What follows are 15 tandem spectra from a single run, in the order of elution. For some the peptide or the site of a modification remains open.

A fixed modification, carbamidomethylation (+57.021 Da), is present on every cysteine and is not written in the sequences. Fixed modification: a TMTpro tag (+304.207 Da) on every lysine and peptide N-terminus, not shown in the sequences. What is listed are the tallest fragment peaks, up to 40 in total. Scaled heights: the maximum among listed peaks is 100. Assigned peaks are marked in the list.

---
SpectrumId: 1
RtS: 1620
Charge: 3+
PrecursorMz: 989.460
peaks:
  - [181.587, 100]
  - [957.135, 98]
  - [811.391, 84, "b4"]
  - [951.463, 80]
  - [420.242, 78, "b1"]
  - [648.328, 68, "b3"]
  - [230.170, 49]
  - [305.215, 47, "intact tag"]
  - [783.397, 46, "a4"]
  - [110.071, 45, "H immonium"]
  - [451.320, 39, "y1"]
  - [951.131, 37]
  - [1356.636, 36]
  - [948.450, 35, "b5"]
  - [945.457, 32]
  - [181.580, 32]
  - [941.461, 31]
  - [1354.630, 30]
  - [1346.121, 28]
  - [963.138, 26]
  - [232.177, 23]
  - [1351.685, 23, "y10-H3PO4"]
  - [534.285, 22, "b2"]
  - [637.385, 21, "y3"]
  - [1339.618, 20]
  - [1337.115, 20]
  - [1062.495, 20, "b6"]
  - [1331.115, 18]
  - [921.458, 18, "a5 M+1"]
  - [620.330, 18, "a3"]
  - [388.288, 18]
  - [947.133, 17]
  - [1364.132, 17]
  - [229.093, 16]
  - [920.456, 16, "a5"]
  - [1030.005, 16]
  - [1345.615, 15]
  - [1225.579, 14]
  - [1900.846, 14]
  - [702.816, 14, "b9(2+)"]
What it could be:
1) DNNYHNNNNINNSSS[+79.9663]SRGEK, outside chance
2) DNNYHNNNNINNSSSS[+79.9663]RGEK, outside chance
3) DNNYHNNNNINNSS[+79.9663]SSRGEK, outside chance
4) DNNYHNNNNINNS[+79.9663]SSSRGEK, outside chance
The peaks do not settle the modification site.
Protein match: Replication protein A1, large subunit (PF3D7_0409600, Q9U0J0); Taxon: Plasmodium falciparum; Observed mass: 2965.358 Da

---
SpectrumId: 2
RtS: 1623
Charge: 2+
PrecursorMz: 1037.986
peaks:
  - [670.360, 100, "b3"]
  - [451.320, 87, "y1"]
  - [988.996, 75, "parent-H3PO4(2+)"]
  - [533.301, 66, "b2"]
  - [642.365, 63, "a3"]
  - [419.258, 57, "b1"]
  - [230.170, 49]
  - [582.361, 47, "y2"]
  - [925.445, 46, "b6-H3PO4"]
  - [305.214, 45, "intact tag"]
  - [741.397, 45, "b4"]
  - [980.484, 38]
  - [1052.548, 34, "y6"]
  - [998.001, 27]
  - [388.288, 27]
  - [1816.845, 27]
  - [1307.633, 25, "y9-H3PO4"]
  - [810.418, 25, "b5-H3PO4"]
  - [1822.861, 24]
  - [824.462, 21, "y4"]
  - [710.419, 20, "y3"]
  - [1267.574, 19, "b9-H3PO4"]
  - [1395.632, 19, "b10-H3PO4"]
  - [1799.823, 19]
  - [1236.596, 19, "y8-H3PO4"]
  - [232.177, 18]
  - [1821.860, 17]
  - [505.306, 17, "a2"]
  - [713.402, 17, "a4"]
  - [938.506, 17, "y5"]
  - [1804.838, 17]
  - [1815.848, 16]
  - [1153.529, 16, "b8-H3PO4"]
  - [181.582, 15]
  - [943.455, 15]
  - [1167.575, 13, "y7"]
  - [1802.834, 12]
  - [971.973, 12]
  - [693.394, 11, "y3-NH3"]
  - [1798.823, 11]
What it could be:
1) NNHAS[+79.9663]DNNNQMK, secure
Mods: phosphorylation on S5; Bonds covered: 11 of 11; Protein match: Uncharacterized protein (PF3D7_1451000, Q8IKW6); Taxon: Plasmodium falciparum; Observed mass: 2073.957 Da

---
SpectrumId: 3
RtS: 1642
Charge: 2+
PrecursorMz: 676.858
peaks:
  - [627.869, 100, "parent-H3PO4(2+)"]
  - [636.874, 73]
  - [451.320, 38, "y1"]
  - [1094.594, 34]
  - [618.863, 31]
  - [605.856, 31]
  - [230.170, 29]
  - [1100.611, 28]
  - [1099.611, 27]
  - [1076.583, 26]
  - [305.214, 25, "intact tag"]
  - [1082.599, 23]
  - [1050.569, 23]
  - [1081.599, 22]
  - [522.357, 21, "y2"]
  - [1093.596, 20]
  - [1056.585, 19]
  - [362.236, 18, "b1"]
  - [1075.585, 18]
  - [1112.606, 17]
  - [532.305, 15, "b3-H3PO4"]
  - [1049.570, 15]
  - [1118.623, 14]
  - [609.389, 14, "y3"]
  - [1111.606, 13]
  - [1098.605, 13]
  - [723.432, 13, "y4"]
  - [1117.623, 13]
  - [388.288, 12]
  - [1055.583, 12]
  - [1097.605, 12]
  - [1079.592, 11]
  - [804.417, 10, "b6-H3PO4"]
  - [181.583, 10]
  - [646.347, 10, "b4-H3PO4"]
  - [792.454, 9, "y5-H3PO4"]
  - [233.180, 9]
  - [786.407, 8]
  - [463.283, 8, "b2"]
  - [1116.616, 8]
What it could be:
1) GTS[+79.9663]NSAK, secure
Mods: phosphorylation on S3; Bonds covered: 6 of 6; Protein match: Histone H2A (P40282); Taxon: Plasmodium falciparum; Observed mass: 1351.701 Da

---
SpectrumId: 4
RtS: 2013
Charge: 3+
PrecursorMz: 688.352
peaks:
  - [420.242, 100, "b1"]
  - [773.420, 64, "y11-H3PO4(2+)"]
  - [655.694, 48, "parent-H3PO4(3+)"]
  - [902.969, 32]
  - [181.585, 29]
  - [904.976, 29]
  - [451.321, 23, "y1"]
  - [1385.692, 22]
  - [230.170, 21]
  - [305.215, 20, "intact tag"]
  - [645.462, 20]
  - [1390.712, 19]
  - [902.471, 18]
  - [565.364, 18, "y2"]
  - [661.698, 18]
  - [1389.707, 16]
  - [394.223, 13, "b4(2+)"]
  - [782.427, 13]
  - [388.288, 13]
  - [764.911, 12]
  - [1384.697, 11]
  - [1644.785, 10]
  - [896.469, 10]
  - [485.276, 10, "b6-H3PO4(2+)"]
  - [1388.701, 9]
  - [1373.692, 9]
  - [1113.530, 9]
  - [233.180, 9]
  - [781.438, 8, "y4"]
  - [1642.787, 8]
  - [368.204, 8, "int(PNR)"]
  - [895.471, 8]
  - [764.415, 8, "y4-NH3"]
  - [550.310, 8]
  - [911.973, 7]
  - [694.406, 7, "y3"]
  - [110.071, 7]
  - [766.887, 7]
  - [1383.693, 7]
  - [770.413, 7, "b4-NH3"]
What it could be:
1) DPNRIS[+79.9663]TNSENK, probable
Mods: phosphorylation on S6; Bonds covered: 6 of 11; Protein match: Coatomer subunit beta, putative (PF3D7_1429800, Q8ILG6); Taxon: Plasmodium falciparum; Observed mass: 2062.034 Da

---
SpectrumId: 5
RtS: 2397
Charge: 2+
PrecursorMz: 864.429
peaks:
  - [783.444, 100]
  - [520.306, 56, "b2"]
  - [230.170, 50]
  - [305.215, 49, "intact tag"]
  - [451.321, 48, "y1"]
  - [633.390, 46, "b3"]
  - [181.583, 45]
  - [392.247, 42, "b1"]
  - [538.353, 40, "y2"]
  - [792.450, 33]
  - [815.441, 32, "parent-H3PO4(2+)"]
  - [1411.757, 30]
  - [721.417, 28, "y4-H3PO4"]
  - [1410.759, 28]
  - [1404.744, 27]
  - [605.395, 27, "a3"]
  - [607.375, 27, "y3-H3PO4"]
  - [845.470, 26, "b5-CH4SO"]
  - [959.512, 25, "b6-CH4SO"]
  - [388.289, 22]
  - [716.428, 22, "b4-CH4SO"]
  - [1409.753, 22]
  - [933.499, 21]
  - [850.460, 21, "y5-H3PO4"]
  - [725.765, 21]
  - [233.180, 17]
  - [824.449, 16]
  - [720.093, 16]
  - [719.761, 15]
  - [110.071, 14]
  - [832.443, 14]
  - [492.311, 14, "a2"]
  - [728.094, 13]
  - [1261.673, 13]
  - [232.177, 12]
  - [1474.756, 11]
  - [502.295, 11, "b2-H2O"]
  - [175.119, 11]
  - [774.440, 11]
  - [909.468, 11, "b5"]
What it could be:
1) SQLM[+15.9949]ENS[+79.9663]SK, secure
Mods: oxidation on M4 and phosphorylation on S7; Bonds covered: 6 of 8; Protein match: GYF domain-containing protein (PF3D7_0604500, C6KSP3); Taxon: Plasmodium falciparum; Observed mass: 1726.843 Da

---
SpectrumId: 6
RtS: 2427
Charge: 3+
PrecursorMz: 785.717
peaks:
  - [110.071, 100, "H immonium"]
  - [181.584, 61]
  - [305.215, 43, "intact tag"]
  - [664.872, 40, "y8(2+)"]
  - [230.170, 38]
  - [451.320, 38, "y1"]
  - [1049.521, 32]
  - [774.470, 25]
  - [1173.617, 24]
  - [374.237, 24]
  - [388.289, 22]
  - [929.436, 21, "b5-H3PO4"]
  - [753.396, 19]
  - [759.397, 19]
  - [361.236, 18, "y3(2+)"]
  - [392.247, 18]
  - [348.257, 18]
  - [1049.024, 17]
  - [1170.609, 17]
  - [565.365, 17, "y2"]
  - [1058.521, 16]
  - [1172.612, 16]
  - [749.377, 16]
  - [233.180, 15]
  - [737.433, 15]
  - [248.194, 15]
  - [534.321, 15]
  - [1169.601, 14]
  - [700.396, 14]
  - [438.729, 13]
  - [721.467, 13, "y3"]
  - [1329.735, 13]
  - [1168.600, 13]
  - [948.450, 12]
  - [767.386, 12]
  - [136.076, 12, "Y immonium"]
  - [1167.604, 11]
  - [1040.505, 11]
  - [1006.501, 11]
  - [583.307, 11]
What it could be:
1) S[+79.9663]YNYDHNQIDRNK, favoured
2) SY[+79.9663]NYDHNQIDRNK, outside chance
3) SYNY[+79.9663]DHNQIDRNK, outside chance
The peaks do not settle the modification site.
Protein match: Uncharacterized protein (PF3D7_1308000, C0H5A5); Taxon: Plasmodium falciparum; Observed mass: 2354.129 Da

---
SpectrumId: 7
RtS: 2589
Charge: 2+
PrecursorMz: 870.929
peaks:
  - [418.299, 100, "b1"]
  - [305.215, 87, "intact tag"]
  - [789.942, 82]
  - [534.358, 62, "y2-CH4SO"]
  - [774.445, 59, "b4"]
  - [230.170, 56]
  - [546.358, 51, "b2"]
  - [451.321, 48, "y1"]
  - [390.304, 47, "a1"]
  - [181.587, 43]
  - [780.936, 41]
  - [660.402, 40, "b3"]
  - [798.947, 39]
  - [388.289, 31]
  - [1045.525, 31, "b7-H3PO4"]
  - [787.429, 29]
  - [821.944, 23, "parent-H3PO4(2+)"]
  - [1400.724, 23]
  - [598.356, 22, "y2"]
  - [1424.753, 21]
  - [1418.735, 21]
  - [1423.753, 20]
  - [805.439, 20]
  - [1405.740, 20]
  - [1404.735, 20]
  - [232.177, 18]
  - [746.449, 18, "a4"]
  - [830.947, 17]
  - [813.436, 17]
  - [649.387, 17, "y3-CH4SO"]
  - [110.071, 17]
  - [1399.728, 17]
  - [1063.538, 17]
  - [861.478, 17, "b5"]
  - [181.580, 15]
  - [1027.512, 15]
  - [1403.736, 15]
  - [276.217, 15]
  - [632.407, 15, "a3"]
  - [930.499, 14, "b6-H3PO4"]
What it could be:
1) LQNNSS[+79.9663]DM[+15.9949]K, probable
Mods: phosphorylation on S6 and oxidation on M8; Bonds covered: 7 of 8; Protein match: Atypical protein kinase, ABC-1 family, putative (PF3D7_1414500, A0A144A1E4); Taxon: Plasmodium falciparum; Observed mass: 1739.843 Da

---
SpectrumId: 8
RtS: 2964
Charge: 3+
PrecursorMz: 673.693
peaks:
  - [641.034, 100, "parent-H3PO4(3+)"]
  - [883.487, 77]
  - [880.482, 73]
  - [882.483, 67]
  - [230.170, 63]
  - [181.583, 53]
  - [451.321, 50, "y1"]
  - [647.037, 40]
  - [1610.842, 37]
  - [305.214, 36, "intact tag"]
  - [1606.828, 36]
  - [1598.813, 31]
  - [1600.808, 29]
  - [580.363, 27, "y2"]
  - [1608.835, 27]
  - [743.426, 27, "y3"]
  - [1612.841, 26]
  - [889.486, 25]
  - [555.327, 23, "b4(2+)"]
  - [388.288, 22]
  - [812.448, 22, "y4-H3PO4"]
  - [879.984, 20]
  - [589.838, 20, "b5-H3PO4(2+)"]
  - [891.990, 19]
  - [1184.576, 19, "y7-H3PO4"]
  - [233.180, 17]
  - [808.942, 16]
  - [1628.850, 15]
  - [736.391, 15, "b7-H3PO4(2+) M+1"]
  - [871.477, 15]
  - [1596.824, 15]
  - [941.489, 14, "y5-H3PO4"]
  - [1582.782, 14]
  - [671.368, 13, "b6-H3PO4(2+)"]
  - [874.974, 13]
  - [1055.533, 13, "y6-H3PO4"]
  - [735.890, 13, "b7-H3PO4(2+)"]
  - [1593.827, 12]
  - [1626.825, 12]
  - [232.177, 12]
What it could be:
1) KENES[+79.9663]YEK, secure
Mods: phosphorylation on S5; Bonds covered: 4 of 7; Protein match: 26S proteasome regulatory subunit RPN10, putative (PF3D7_0807800, Q8IAR6); Taxon: Plasmodium falciparum; Observed mass: 2018.057 Da

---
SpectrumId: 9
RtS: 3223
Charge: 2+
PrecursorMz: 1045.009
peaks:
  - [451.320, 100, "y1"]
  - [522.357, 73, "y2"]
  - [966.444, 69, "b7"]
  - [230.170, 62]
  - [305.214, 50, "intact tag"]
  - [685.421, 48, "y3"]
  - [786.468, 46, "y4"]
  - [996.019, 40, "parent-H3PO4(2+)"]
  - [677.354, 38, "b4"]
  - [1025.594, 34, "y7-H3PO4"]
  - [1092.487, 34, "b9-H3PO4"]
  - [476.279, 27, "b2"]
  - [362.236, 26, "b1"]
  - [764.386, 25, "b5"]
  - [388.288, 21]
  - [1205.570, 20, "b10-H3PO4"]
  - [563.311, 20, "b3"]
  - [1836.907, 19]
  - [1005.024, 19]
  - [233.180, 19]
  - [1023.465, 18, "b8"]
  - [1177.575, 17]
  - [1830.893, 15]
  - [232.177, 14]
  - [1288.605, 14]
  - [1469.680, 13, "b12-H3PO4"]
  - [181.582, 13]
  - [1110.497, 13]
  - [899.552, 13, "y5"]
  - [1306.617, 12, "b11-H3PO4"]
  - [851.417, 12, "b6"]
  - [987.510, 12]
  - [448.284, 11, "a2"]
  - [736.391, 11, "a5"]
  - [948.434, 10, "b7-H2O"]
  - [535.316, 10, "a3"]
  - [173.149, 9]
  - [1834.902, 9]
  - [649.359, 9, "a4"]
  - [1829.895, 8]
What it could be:
1) GNSNSSDGS[+79.9663]ITYAK, secure
Mods: phosphorylation on S9; Bonds covered: 13 of 13; Protein match: AP2 domain transcription factor, putative (PF3D7_1107800, Q8IIS4); Taxon: Plasmodium falciparum; Observed mass: 2088.003 Da

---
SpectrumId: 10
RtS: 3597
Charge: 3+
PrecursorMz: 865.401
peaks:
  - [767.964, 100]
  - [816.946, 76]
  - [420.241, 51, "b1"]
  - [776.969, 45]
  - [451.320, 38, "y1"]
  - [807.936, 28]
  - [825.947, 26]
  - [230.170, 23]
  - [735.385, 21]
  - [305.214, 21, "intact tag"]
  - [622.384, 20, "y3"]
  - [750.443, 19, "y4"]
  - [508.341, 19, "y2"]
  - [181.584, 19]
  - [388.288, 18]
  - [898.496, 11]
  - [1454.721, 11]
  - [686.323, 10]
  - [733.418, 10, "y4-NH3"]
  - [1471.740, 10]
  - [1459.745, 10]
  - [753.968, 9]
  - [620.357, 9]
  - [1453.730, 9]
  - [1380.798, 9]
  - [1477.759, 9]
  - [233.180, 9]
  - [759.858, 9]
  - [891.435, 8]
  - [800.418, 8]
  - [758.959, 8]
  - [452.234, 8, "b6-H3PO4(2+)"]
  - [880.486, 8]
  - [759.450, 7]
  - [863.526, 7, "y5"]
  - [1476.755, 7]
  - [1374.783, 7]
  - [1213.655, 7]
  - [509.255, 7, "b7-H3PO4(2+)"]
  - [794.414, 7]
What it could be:
1) DNRGSS[+79.9663]NSTS[+79.9663]NFIQNGK, outside chance
2) DNRGS[+79.9663]SNSTS[+79.9663]NFIQNGK, outside chance
3) DNRGSS[+79.9663]NS[+79.9663]TSNFIQNGK, outside chance
4) DNRGSS[+79.9663]NST[+79.9663]SNFIQNGK, outside chance
The peaks do not settle the modification site.
Observed mass: 2593.181 Da

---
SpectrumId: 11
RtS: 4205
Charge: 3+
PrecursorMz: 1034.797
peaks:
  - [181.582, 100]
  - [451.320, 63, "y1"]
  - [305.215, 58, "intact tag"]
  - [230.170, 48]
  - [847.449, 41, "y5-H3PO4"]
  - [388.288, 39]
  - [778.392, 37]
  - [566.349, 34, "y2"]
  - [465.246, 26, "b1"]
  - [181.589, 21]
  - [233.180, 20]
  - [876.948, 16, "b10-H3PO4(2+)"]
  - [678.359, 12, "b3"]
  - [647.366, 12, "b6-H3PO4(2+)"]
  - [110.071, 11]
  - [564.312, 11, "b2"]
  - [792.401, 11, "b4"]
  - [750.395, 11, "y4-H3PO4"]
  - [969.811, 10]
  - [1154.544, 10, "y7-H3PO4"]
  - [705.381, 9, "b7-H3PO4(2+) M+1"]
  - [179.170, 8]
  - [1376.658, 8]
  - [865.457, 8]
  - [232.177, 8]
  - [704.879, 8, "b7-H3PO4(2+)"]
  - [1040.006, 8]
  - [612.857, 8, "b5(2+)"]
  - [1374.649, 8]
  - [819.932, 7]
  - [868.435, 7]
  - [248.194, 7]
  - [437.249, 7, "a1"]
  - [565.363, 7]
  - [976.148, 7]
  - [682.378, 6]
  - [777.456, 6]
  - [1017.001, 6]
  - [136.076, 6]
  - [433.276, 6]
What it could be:
1) CVNNKS[+79.9663]DTQDFCPS[+79.9663]DDK, secure
Mods: phosphorylation on S6 and phosphorylation on S14; Bonds covered: 7 of 16; Protein match: Phd finger protein, putative (PF3D7_0310200, O77336); Taxon: Plasmodium falciparum; Observed mass: 3101.369 Da

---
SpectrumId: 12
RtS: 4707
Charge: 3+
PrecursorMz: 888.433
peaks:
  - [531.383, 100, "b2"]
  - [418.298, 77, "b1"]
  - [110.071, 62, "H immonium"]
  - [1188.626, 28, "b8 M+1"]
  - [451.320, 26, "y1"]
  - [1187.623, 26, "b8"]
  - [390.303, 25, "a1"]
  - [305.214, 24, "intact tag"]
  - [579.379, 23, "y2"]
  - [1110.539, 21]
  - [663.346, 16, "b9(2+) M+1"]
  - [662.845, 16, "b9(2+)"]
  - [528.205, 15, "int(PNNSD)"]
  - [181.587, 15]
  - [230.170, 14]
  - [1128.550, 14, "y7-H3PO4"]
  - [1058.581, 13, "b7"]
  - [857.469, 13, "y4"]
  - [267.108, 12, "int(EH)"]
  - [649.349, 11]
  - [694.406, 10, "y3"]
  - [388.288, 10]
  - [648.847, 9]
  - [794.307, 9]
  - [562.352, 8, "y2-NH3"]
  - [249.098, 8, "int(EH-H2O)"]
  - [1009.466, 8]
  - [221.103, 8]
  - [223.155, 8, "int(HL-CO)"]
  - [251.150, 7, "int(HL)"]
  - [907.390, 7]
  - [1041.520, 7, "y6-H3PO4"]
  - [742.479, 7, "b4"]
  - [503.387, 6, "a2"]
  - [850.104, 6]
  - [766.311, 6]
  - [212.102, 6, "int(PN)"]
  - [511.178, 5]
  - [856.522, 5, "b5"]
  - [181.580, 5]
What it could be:
1) IIPNNSDEHLSS[+79.9663]DYDQK, favoured
2) IIPNNSDEHLS[+79.9663]SDYDQK, outside chance
The peaks do not settle the modification site.
Protein match: Basal complex protein BCP1 (PF3D7_1436200, Q8ILA2); Taxon: Plasmodium falciparum; Observed mass: 2662.277 Da

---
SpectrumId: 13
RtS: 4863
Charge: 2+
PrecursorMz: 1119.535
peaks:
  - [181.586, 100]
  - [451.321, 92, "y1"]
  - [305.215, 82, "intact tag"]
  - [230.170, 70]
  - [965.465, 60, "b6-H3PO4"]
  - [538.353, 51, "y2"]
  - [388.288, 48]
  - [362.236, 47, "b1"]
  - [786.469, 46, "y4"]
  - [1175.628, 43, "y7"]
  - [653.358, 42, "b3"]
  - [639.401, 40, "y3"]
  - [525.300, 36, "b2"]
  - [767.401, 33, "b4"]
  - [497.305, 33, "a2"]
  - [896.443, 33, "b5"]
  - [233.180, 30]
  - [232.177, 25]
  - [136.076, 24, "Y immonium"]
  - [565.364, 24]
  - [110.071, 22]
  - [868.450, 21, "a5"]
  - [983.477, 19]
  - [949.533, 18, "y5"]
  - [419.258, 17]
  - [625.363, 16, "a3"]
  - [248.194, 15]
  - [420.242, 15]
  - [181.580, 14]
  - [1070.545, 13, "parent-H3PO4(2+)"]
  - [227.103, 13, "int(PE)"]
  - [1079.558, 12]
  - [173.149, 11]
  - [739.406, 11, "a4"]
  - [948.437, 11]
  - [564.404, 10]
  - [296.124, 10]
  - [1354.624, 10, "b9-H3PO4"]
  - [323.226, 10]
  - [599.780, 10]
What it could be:
1) GYQNES[+79.9663]PEYFTSK, secure
Mods: phosphorylation on S6; Bonds covered: 11 of 12; Protein match: Threonylcarbamoyladenosine tRNA methylthiotransferase (PF3D7_0622200, C6KT59); Taxon: Plasmodium falciparum; Observed mass: 2237.055 Da

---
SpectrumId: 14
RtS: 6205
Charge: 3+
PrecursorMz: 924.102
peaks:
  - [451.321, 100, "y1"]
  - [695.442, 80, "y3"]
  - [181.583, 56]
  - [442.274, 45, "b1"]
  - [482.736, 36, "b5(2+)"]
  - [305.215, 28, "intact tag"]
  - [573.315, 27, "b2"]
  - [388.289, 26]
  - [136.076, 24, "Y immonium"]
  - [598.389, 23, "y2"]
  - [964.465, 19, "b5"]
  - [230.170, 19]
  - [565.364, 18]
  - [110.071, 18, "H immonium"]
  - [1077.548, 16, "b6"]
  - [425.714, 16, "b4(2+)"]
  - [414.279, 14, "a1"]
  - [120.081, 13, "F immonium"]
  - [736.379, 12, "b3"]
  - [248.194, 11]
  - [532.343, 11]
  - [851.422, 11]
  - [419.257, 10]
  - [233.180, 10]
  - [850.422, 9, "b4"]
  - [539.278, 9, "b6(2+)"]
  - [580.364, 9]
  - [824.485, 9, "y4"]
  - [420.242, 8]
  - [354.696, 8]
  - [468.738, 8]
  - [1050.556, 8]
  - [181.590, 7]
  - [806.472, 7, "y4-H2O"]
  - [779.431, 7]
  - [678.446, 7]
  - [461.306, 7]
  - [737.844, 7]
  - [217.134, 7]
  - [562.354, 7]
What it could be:
1) HMYNNILS[+79.9663]DDTEEEPFK, favoured
2) HMYNNILSDDT[+79.9663]EEEPFK, outside chance
The peaks do not settle the modification site.
Protein match: Amino acid transporter, putative (PF3D7_1208400, Q8I5W4); Taxon: Plasmodium falciparum; Observed mass: 2769.284 Da

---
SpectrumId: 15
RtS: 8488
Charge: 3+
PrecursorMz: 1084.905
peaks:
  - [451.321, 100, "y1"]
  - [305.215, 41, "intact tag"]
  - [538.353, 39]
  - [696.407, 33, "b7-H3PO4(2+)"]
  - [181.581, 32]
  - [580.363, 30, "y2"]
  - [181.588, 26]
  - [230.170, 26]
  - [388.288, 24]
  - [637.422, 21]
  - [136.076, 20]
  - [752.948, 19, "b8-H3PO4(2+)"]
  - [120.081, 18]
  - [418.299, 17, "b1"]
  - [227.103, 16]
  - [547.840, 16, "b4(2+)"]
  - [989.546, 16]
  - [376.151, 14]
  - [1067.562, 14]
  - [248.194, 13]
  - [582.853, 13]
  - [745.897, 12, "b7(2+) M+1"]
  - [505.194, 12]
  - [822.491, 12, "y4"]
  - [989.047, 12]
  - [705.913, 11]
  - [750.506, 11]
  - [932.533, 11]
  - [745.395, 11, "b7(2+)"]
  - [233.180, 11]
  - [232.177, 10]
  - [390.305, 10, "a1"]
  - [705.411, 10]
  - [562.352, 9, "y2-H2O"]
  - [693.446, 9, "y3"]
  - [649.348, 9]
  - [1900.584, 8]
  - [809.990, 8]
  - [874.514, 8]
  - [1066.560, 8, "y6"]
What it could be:
1) LKEDS[+79.9663]LDLIEDNIEDEIEK, secure
Mods: phosphorylation on S5; Bonds covered: 8 of 18; Protein match: Pre-mRNA-splicing factor 18 (PF3D7_0922700, Q8I2S9); Taxon: Plasmodium falciparum; Observed mass: 3251.693 Da

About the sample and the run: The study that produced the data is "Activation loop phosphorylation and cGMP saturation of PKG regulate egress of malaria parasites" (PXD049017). The sample comes from Plasmodium falciparum 3D7. Conditions of this sample: strain: 3D7; material: schizonts; treatment: compound 2 for 2 h then washout for 15 min; extract: phosphopeptides (SMOAC TiO2 and Fe-NTA), high pH reversed-phase fraction; tmt mix: PKG-GFP control, pkg T695A and pkg T695E lines (rapamycin treated), 3 biological x 2 technical replicates; fraction: 4. Digestion enzyme: trypsin. Spectra were acquired by HCD fragmentation; the instrument was Orbitrap Eclipse.